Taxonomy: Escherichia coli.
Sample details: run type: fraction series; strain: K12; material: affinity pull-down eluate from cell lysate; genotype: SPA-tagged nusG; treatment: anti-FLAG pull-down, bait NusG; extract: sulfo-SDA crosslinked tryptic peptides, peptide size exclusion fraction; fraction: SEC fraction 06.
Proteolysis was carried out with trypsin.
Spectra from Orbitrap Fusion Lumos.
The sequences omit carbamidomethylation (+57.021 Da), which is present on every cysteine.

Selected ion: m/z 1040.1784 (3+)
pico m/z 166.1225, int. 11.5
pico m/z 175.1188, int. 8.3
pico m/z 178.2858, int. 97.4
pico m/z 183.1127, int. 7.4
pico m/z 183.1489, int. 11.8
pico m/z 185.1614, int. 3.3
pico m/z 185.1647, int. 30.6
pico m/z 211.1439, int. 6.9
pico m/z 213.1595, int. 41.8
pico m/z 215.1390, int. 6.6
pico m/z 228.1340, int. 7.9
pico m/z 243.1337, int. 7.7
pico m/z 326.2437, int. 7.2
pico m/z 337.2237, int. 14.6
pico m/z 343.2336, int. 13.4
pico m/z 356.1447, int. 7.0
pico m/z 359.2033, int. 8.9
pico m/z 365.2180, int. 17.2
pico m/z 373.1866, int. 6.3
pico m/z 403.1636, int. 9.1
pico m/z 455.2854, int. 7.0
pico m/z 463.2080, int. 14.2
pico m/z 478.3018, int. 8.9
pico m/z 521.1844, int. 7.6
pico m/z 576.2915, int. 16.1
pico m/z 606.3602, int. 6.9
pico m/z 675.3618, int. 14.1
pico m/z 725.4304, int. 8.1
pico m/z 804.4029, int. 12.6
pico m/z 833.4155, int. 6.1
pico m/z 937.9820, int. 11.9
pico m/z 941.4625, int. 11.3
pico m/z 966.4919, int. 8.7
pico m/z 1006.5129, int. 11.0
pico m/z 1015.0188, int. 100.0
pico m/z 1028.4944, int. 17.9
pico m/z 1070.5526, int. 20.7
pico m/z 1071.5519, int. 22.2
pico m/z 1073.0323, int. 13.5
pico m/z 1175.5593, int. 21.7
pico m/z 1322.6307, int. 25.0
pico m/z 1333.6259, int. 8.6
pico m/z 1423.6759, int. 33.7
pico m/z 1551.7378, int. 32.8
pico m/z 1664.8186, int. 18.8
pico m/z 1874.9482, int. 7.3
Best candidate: LVIECTGMADPGPIIQTFFSHEVLCQR (99%)
Modifications: only the fixed ones
Elemental formula: C137H216N36O41S3
Theoretical neutral mass: 3117.5086 Da
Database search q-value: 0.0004
Protein match: Zinc chaperone YjiA (yjiA, P24203)
Residues: 94-120
Measured neutral mass: 3117.513 Da
Residues the ladder does not order: L1-V2, C5-D10, P13-I14, C25-Q26
Assigned peaks:
mz,ion
175.1188,y1
463.2080,y3
576.2915,y4
675.3618,y5
804.4029,y6
941.4625,y7
1028.4944,y8
1175.5593,y9
1322.6307,y10
1423.6759,y11
1551.7378,y12
1664.8186,y13
1874.9482,y15
937.9820,y15 2+
966.4919,y16 2+
1015.0188,y17 2+
213.1595,b2
326.2437,b3
455.2854,b4
1006.5129,y17-NH3 2+
185.1647,a2
183.1489,internal PI-CO
211.1439,internal PI
215.1390,internal IE-CO
243.1337,internal IE
365.2180,internal PGPI
403.1636,internal IEC
478.3018,internal PGPII
606.3602,internal PGPIIQ